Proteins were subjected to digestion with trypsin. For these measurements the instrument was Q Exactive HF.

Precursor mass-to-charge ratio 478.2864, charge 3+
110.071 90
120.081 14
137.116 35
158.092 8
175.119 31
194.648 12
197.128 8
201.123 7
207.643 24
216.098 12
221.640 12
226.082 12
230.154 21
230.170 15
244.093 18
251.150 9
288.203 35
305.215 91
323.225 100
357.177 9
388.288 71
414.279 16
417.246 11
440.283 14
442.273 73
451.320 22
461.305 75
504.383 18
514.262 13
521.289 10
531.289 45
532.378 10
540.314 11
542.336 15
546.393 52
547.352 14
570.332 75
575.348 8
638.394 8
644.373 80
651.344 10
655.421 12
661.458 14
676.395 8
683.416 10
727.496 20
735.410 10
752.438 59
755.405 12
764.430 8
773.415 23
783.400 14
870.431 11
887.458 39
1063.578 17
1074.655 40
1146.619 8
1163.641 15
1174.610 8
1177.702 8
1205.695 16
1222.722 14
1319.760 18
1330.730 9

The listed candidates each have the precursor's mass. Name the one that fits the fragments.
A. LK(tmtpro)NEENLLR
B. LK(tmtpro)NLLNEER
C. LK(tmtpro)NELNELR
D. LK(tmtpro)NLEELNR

(C)
Number of matched b and y ions: 7 for A, 5 for B, 9 for C and 6 for D.

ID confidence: 99%
Ion assignments:
305.215,cleaved tag
644.373,y5
546.393,b2
531.289,y4
887.458,y7
288.203,y2
175.119,y1
773.415,y6
1319.760,y8
514.262,y4-17
755.405,y6-18
417.246,y3
870.431,y7-17
357.177,internal NEL
158.092,y1-17
676.395,internal K(tmtpro)NE